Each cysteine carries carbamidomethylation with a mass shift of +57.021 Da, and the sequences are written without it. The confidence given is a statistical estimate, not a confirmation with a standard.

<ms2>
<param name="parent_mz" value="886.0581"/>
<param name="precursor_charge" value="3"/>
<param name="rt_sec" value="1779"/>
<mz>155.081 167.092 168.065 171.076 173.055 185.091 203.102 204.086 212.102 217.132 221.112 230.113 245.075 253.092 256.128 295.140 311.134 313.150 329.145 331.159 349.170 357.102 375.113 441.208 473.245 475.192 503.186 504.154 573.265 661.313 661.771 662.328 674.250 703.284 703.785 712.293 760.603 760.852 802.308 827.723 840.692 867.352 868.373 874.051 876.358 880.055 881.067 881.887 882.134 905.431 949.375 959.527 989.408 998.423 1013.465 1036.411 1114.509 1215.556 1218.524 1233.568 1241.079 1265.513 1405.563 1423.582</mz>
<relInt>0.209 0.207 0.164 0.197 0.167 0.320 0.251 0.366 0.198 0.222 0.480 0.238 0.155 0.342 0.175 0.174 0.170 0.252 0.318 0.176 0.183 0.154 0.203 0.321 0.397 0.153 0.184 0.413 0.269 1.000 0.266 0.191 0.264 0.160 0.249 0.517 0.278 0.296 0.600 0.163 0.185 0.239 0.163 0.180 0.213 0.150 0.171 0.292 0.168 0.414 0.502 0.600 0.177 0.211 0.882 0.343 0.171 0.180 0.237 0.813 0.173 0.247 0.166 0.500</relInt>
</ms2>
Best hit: HDSYGNQFSTQGTPSGSPFPSQQTT (confident)
Mods: none; Elemental formula: C113H162N32O43; Calculated monoisotopic mass: 2655.1474 Da; Mass error: +1.9 ppm; Explained intensity: 62%; Bonds covered: 13 of 24; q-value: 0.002; Neutral mass: 2655.152 Da; Specificity: one end was not made by the enzyme
What each peak is: 185.091 (internal PS), 203.102 (y2-H2O), 212.102 (internal TQ-H2O), 221.112 (y2), 230.113 (internal TQ), 253.092 (b2), 256.128 (internal GTP), 295.140 (internal PSQ-H2O), 313.150 (internal PSQ), 329.145 (internal PSGS), 331.159 (y3-H2O), 349.170 (y3), 441.208 (internal PSQQ), 475.192 (b8++), 503.186 (b4), 573.265 (internal PSGSPF), 661.313 (y6), 661.771 (b12++), 674.250 (b6), 703.284 (b13-H2O++), 703.785 (b13-NH3++), 712.293 (b13++), 802.308 (b7), 867.352 (b17-H2O++), 876.358 (b17++), 880.055 (prec-H2O+++), 905.431 (y8), 949.375 (b8), 989.408 (b19-H2O++), 998.423 (b19++), 1036.411 (b9), 1215.556 (y12-H2O), 1218.524 (b23++), 1233.568 (y12), 1265.513 (b11), 1405.563 (b13-H2O), 1423.582 (b13)

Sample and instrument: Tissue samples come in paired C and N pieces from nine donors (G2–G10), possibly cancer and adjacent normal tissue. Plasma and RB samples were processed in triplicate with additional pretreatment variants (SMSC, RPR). The peptides result from digestion with trypsin. Precursor fragmentation: HCD.